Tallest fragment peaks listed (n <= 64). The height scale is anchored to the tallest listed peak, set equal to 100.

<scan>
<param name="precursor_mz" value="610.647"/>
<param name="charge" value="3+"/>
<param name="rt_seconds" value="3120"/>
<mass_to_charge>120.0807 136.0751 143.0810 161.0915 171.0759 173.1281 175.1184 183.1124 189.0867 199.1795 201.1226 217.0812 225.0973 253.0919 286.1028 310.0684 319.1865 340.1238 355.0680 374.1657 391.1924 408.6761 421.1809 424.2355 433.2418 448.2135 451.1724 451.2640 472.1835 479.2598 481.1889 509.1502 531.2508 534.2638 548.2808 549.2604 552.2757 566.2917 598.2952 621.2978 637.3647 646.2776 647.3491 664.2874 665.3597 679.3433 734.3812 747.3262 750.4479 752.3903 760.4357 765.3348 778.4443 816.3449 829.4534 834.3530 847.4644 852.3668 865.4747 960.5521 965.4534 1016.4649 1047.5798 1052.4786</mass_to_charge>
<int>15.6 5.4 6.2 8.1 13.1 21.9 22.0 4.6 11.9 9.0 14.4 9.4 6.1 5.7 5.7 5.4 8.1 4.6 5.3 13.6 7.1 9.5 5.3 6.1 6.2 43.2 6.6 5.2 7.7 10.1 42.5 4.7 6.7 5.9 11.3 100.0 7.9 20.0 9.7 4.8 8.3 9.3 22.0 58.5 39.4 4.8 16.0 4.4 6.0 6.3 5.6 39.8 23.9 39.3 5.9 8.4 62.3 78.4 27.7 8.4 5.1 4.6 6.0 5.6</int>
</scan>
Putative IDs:
  ILDHSVISISTDTGSER (99%)
Calculated mass: 1828.9167 Da; Share of listed intensity explained: 77%; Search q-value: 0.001; Organism: Saccharomyces cerevisiae; Specificity: one end was not made by the enzyme
Marked peaks: 175.1184: y1; 391.1924: y3; 448.2135: y4; 549.2604: y5; 664.2874: y6; 765.3348: y7; 852.3668: y8; 965.4534: y9; 1052.4786: y10; 479.2598: b4; 566.2917: b5; 665.3597: b6; 778.4443: b7; 865.4747: b8; 433.2418: b8(2+); 374.1657: y3-NH3; 531.2508: y5-H2O; 646.2776: y6-H2O; 747.3262: y7-H2O; 834.3530: y8-H2O; 548.2808: b5-H2O; 647.3491: b6-H2O; 760.4357: b7-H2O; 847.4644: b8-H2O; 424.2355: b8-H2O(2+); 960.5521: b9-H2O; 1047.5798: b10-H2O; 199.1795: a2; 451.2640: a4; 637.3647: a6; 750.4479: a7; 161.0915: internal ST-CO; 171.0759: internal ST-H2O; 173.1281: internal IS-CO; 183.1124: internal IS-H2O; 189.0867: internal ST; 201.1226: internal IS; 217.0812: internal TD; 225.0973: internal HS; 253.0919: internal DH; 340.1238: internal DHS

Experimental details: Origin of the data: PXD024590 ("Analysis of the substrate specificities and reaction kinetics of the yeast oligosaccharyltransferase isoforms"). Source organism: Saccharomyces cerevisiae. Experimental condition: strain: BY4742 derivative; material: purified oligosaccharyltransferase complex; genotype: OST3 complex only (ost6 deletion, OST3 overexpression, OST4-1D4 tag); extract: tryptic peptides, EndoH deglycosylated. The digest was prepared with trypsin. Instrument and fragmentation method: Q Exactive, HCD.